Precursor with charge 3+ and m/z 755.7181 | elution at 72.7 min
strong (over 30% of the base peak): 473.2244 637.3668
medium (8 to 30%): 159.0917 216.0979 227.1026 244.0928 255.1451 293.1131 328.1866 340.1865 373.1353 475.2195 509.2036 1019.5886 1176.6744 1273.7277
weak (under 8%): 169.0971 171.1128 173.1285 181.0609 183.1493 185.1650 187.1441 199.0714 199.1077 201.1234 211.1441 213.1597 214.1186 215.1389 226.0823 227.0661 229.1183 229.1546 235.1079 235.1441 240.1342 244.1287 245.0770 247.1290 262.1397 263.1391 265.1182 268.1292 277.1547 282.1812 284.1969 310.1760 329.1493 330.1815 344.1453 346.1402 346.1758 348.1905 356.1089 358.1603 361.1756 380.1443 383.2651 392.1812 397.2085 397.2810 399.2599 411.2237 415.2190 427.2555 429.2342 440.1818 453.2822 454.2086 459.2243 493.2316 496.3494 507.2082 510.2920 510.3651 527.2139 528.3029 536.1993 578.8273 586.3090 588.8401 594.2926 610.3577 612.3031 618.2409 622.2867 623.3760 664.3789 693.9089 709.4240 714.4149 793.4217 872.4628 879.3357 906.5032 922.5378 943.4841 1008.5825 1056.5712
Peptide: NEEYVEDLPPAGK[GG]VELIHV
Chance of being right: 0.99
Other contenders: -
PTMs: a diglycine remnant of ubiquitin on K13
Formula: C101H157N25O34
Calculated mass: 2264.1325 Da
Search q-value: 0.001
Taxon: Caenorhabditis elegans
Precursor neutral mass: 2264.132 Da
Peptide ends: one end was not made by the enzyme
Assignments:
ion	m/z
y2+	255.1451
y5+	610.3577
y6+	709.4240
y8+	1008.5825
y10+	1176.6744
y10++	588.8401
y11+	1273.7277
y11++	637.3668
y12++	693.9089
b2+	244.0928
b3+	373.1353
b4+	536.1993
b7+	879.3357
b2-H2O+	226.0823
b2-NH3+	227.0661
b3-NH3+	356.1089
b5-NH3+	618.2409
a2+	216.0979
int VED	344.1453
int EDL	358.1603
int EYV	392.1812
int YVED	507.2082
int PPAGK[GG]V	664.3789

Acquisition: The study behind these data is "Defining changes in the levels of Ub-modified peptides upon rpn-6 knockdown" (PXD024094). Organism: Caenorhabditis elegans. Recorded for this sample: material: whole worms; genotype: wild type; time: day 5 of adulthood; extract: diGly (K-ε-GG) peptide enrichment; treatment: vector RNAi (control). The proteins underwent trypsin digestion. Recorded with HCD fragmentation (instrument: Q Exactive HF).